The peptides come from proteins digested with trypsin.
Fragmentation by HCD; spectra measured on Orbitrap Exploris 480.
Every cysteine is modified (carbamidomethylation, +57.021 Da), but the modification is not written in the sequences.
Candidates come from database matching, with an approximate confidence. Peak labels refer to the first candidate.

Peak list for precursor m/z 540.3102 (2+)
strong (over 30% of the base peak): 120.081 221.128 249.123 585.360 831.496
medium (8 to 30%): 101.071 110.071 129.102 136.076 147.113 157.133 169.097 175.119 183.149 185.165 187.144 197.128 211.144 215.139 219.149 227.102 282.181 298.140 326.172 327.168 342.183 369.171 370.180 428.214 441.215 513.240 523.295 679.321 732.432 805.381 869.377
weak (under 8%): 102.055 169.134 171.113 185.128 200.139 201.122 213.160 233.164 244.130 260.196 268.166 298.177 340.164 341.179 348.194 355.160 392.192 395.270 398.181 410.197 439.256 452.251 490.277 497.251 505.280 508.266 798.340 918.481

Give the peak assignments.
y1 +K at 147.113, y2 +L at 260.196, y5 +PEV at 585.360, y6 +F at 732.432, y7 +V at 831.496, b2 +TF at 249.123, b3 +V at 348.194, y1-H2O at 129.102, a2 at 221.128, internal PEV at 326.172, internal PEVL at 439.256, immonium E at 102.055, immonium F at 120.081

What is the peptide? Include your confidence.
TFVFPEVLK
P(correct): 99%

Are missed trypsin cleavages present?
The peptide contains none.